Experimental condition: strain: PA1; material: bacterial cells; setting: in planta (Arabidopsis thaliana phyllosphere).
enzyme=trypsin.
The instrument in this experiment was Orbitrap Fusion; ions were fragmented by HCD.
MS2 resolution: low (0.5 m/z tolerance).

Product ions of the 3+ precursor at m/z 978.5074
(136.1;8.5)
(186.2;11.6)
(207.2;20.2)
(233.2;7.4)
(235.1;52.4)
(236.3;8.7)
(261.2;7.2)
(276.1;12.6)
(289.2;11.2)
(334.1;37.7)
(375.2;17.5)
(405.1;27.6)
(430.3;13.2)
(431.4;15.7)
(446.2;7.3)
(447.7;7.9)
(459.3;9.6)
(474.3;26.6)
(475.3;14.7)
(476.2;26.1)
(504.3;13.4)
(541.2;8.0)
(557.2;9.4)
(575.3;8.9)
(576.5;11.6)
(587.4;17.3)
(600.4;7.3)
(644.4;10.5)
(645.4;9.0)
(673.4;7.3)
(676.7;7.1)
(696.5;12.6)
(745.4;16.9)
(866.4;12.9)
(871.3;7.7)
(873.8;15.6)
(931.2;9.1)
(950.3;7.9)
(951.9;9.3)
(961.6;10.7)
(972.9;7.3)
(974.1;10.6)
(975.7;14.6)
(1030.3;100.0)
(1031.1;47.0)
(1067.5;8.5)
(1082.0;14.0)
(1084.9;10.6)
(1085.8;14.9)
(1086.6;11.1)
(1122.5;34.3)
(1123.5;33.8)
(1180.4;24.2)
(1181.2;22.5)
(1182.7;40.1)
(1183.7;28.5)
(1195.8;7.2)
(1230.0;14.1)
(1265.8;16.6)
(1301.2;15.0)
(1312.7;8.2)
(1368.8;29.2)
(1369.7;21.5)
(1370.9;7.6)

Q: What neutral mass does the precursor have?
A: 2932.500 Da, where the mass equals 3 times (m/z − 1.00728).

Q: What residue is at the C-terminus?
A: It is arginine (R).

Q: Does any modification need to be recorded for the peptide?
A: No, none to report.

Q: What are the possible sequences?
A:
1. AYVAAVDGQPTDTFEPLKATLPFAPGTR	firm

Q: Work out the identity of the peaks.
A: 1030.3 -> y19^2; 235.1 -> b2; 334.1 -> b3; 1122.5 -> y21^2; 1368.8 -> y13; 405.1 -> b4; 476.2 -> b5; 1180.4 -> y22^2; 1369.7 -> y13 13C; 745.4 -> y7; 873.8 -> y16^2; 1230.0 -> y23^2; 430.3 -> y4; 276.1 -> y2; 557.2 -> b6-H2O; 931.2 -> y17^2; 575.3 -> b6; 136.1 -> imm Y

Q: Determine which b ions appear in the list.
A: b2, b3, b4, b5 and b6.

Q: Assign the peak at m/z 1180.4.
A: You are looking at y22^2 at m/z 1180.4, which corresponds to the last 22 residues (DGQPTDTFEPLKATLPFAPGTR), charge 2+.

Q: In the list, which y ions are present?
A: y2, y4, y7, y13, y16, y17, y19, y21, y22 and y23.

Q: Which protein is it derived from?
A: Multicopper oxidase family protein (KEC54_13540, A0AAX3WLU2), residues 254 to 281; the same sequence is also encoded elsewhere (other genes: 1).